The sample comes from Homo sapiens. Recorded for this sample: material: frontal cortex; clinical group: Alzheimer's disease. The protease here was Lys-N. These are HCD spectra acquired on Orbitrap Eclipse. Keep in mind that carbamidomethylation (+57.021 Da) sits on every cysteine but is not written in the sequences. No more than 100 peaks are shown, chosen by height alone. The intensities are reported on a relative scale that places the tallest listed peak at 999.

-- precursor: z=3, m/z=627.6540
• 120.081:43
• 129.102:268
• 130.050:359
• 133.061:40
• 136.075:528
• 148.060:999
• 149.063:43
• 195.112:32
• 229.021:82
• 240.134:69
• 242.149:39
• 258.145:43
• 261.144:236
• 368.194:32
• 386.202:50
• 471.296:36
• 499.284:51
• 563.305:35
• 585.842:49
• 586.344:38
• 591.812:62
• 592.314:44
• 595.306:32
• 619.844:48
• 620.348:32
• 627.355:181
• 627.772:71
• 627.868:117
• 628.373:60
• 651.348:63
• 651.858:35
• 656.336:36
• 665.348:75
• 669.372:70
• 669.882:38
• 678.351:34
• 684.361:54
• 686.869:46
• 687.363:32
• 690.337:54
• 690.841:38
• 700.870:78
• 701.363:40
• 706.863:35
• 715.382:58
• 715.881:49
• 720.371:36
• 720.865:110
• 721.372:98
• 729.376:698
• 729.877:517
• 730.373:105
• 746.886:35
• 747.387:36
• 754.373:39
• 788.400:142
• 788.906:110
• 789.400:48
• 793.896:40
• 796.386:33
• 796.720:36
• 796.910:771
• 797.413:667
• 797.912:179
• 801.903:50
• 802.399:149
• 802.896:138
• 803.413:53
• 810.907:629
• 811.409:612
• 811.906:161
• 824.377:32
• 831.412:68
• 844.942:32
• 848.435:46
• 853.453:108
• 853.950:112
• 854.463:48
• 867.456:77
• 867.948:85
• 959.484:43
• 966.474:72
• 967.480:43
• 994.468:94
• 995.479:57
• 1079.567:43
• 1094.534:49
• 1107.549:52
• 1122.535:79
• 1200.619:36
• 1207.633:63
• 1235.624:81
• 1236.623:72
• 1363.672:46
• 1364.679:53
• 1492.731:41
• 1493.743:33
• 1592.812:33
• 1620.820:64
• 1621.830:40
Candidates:
- KEQLQGLNDRFAGYIE [99%]
Modifications: none
Molecular formula: C83H129N23O27
Theoretical neutral mass: 1879.9428 Da
Explained intensity: 55%
From protein: Neurofilament medium polypeptide (NEFM, P07197)
Residues: 102-117
Precursor neutral mass: 1879.940 Da
Stretches of unproven order: K1-E2, Q5-G6, L7-R10
Fragment ions: {"148.060": "y1", "261.144": "y2", "258.145": "b2", "386.202": "b3", "499.284": "b4", "684.361": "b6", "591.812": "b10++", "665.348": "b11++", "700.870": "b12++", "729.376": "b13++", "1620.820": "b14", "810.907": "b14++", "867.456": "b15++", "130.050": "y1-H2O", "1364.679": "y12-H2O", "803.413": "y14-H2O++", "240.134": "b2-H2O", "368.194": "b3-H2O", "656.336": "b11-H2O++", "720.371": "b13-H2O++", "720.865": "b13-NH3++", "801.903": "b14-H2O++", "802.399": "b14-NH3++", "1592.812": "a14", "242.149": "int QL", "120.081": "imm(F)", "136.075": "imm(Y)", "149.063": "y1 isotope", "592.314": "b10++ isotope", "721.372": "b13-NH3++ isotope", "729.877": "b13++ isotope", "730.373": "b13++ 2nd isotope", "802.896": "b14-NH3++ isotope", "811.409": "b14++ isotope", "811.906": "b14++ 2nd isotope", "1621.830": "b14 isotope"}